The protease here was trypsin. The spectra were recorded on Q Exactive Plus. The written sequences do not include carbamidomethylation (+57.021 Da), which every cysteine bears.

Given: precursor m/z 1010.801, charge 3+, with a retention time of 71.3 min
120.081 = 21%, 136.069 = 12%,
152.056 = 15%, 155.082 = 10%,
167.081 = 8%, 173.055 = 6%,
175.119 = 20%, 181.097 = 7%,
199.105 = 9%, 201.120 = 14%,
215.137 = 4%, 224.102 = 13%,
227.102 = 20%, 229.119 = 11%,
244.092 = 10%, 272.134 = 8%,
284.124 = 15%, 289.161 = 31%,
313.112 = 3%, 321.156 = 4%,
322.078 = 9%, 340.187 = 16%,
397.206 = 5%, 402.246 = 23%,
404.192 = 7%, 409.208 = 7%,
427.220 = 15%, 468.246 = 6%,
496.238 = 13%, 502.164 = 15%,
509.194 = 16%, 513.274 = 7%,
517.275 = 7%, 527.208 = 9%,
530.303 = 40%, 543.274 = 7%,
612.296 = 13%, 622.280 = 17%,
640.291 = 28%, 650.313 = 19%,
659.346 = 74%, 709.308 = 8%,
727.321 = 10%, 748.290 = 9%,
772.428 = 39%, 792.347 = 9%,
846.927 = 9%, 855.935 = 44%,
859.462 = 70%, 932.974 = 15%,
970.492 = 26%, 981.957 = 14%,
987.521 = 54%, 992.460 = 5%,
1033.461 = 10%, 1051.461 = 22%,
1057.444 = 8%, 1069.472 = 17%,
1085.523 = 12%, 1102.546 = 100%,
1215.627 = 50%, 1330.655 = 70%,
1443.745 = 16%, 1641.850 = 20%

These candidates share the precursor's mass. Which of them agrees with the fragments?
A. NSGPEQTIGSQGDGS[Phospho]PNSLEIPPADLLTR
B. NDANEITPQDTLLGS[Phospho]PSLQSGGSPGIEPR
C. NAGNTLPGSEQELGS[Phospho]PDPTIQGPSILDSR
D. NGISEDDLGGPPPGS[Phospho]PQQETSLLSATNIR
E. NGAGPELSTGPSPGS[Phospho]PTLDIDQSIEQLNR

It's E: NGAGPELSTGPSPGS[Phospho]PTLDIDQSIEQLNR. Matching the b and y ions to the spectrum gives 1 for A, 1 for B, 2 for C, 2 for D and 14 for E.

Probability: 0.98
Annotated peaks:
- 155.08: GP internal
- 175.12: y1
- 215.14: TL internal
- 227.10: PE internal
- 229.12: LD internal
- 244.09: DQ internal
- 272.13: y2-NH3
- 284.12: GPE internal
- 289.16: y2
- 322.08: PGS[Phospho] internal
- 340.19: PEL internal
- 397.21: GPEL internal
- 402.25: y3
- 427.22: PELS internal
- 509.19: b6-NH3
- 513.27: y4-NH3
- 530.30: y4
- 622.28: b7-NH3
- 659.35: y5
- 709.31: b8-NH3
- 772.43: y6
- 855.94: y15-H3PO4²⁺
- 859.46: y7
- 932.97: y17-H3PO4²⁺
- 970.49: y8-NH3
- 981.96: y17²⁺
- 987.52: y8
- 1051.46: b12-NH3
- 1085.52: y9-NH3
- 1102.55: y9
- 1215.63: y10
- 1330.66: y11
- 1443.75: y12
- 1641.85: y14